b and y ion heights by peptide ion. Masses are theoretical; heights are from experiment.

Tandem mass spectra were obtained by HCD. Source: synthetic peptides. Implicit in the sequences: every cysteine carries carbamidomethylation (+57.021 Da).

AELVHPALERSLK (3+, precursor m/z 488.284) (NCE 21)
631.883 [100] y11²⁺
632.373 [58] y5
575.341 [30] y10²⁺
201.087 [27] b2
525.806 [23] y9²⁺
696.404 [14] y12²⁺
457.277 [10] y8²⁺
314.171 [8] b3
913.547 [5] y8
658.870 [3] b12²⁺
413.239 [3] b4
147.113 [2] y1
550.298 [2] b5

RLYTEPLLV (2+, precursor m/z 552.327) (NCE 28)
873.483 [100] b7
663.346 [43] b5
231.170 [20] y2
986.567 [16] b8
380.703 [13] b6²⁺
118.086 [7] y1
760.399 [4] b6
441.307 [3] y4
493.787 [3] b8²⁺
437.245 [3] b7²⁺
534.303 [2] b4
332.177 [2] b5²⁺
433.256 [1] b3

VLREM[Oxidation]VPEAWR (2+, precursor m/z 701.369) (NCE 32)
432.235 [100] y3
175.119 [96] y1
658.331 [79] y5
970.503 [57] b8
369.261 [33] b3
1041.540 [29] b9
757.399 [25] y6
744.407 [24] b6
1033.477 [18] y8
213.160 [16] b2
1227.619 [14] b10
498.303 [13] b4
595.293 [11] y9²⁺
361.198 [7] y2
645.339 [7] b5
904.435 [6] y7
521.273 [5] b9²⁺

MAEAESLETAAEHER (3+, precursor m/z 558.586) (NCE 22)
736.337 [100] y13²⁺
771.855 [71] y14²⁺
671.815 [45] y12²⁺
203.085 [31] b2
636.297 [22] y11²⁺
571.775 [17] y10²⁺
332.127 [11] b3
813.385 [5] y7
641.300 [5] y5
403.165 [4] b4
471.717 [4] y8²⁺
942.428 [3] y8
407.196 [3] y7²⁺
528.259 [3] y9²⁺
712.337 [3] y6
570.263 [2] y4
532.207 [2] b5
441.220 [2] y3
356.672 [2] y6²⁺
175.119 [1] y1
304.162 [1] y2
321.154 [1] y5²⁺
1142.544 [1] y10
619.239 [1] b6
861.366 [1] b8
1055.512 [1] y9
732.323 [1] b7
221.114 [1] y3²⁺
685.798 [1] b13²⁺

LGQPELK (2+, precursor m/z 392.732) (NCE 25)
671.372 [100] y6
486.292 [92] y4
260.197 [22] y2
171.113 [19] b2
299.171 [17] b3
614.351 [11] y5
147.113 [7] y1
525.267 [5] b5
307.679 [2] y5²⁺
389.239 [2] y3
638.351 [1] b6
396.224 [1] b4

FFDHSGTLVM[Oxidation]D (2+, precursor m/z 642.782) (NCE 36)
281.080 [100] y2
905.415 [61] b8
792.331 [49] b7
1004.484 [25] b9
634.262 [20] b5
547.230 [17] b4
691.283 [12] b6
380.149 [10] y3
410.171 [3] b3
295.144 [3] b2
134.045 [2] y1
453.211 [2] b8²⁺

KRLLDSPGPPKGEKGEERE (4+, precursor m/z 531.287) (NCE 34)
470.572 [100] y13³⁺
628.318 [93] y11²⁺
656.828 [88] y12²⁺
579.791 [65] y10²⁺
705.355 [58] y13²⁺
419.214 [42] y11³⁺
619.268 [31] y5
626.398 [31] b5
713.430 [28] b6
357.219 [25] b6²⁺
148.060 [23] y1
433.204 [21] y3
313.703 [20] b5²⁺
434.256 [17] b8²⁺
867.505 [15] b8
933.427 [12] y8
405.745 [12] b7²⁺
511.371 [11] b4
467.217 [10] y8²⁺
748.871 [8] y14²⁺
304.162 [8] y2
747.363 [8] y6
374.185 [6] y6²⁺
1158.575 [6] y10
397.240 [6] b11³⁺
562.247 [5] y4
416.247 [5] b12³⁺
482.782 [4] b9²⁺
438.221 [4] y12³⁺
688.388 [4] b13²⁺
285.203 [4] b2
563.981 [4] b16³⁺
806.384 [3] y15²⁺
256.189 [3] b4²⁺
386.863 [3] y10³⁺
752.436 [3] b14²⁺
613.315 [3] y17³⁺
845.468 [2] b16²⁺
520.967 [2] b15³⁺
606.995 [2] b17³⁺
595.356 [2] b11²⁺
398.287 [2] b3
501.960 [2] b14³⁺
1061.522 [2] y9
623.867 [1] b12²⁺
310.138 [1] y5²⁺
459.261 [1] b13³⁺
438.707 [1] y7²⁺

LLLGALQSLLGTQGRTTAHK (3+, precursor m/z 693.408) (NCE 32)
926.524 [100] y18²⁺
869.982 [88] y17²⁺
227.175 [76] b2
147.113 [49] y1
749.410 [40] y14²⁺
685.381 [38] y13²⁺
805.952 [38] y15²⁺
841.471 [27] y16²⁺
456.257 [26] y4
1056.554 [24] y10
585.323 [24] y11²⁺
1169.639 [21] y11
898.485 [18] y8
1369.755 [11] y13
284.172 [11] y2
528.781 [10] y10²⁺
641.865 [10] y12²⁺
468.318 [9] b5
999.533 [8] y9
983.066 [7] y19²⁺

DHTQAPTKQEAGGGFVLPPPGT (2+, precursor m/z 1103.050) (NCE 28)
468.245 [100] y5
371.193 [26] y4
274.140 [7] y3
812.889 [6] b16²⁺
553.237 [5] b5
869.431 [5] b17²⁺
581.329 [5] y6
917.958 [4] b18²⁺
763.355 [4] b15²⁺
1737.855 [3] b17
966.484 [3] b19²⁺
253.093 [2] b2
482.199 [2] b4
689.821 [1] b14²⁺

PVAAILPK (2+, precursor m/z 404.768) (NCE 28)
612.408 [100] y6
244.166 [89] y2
197.128 [40] b2
711.476 [36] y7
452.287 [22] b5
339.203 [20] b4
357.250 [14] y3
268.166 [13] b3
541.371 [12] y5
565.371 [10] b6
147.113 [7] y1
470.334 [5] y4
356.242 [2] y7²⁺
662.424 [1] b7

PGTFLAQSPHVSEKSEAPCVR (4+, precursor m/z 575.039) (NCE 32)
531.271 [100] y4
891.434 [83] y16²⁺
748.370 [66] y13²⁺
791.886 [54] y14²⁺
602.308 [44] y5
818.383 [40] y7
155.081 [39] b2
947.976 [38] y17²⁺
266.139 [38] y4²⁺
699.843 [30] y12²⁺
256.129 [26] b3
731.350 [24] y6
631.314 [24] y11²⁺
855.915 [23] y15²⁺
594.625 [22] y16³⁺
403.198 [20] b4
1162.552 [18] y10
499.249 [15] y13³⁺
632.320 [14] y17³⁺
581.780 [12] y10²⁺
175.119 [11] y1
587.319 [11] b6
681.342 [11] y18³⁺
676.336 [10] b13²⁺
516.282 [10] b5
434.218 [10] y3
946.477 [7] y8
518.764 [7] b10²⁺
1021.510 [7] y18²⁺
715.377 [7] b7
848.420 [7] b16²⁺
740.383 [7] b14²⁺
466.898 [6] y12³⁺
570.946 [6] y15³⁺
675.323 [6] b19³⁺
1261.620 [6] y11
734.032 [5] y20³⁺
359.178 [5] y9³⁺
802.409 [5] b8
301.658 [4] y5²⁺
565.949 [4] b16³⁺

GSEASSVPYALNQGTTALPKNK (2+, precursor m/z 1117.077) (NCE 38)
486.303 [100] y4
261.156 [36] y2
345.140 [23] b4
1615.880 [21] y15
274.103 [15] b3
599.388 [14] y5
929.541 [11] y9
389.251 [10] y3
145.061 [8] b2
1171.643 [8] y11
1355.764 [7] y13
771.472 [6] y7
432.173 [6] b5
1284.727 [6] y12
670.425 [6] y6
519.205 [5] b6
872.520 [4] y8
1057.600 [4] y10
808.444 [3] y15²⁺
1518.828 [2] y14
147.113 [2] y1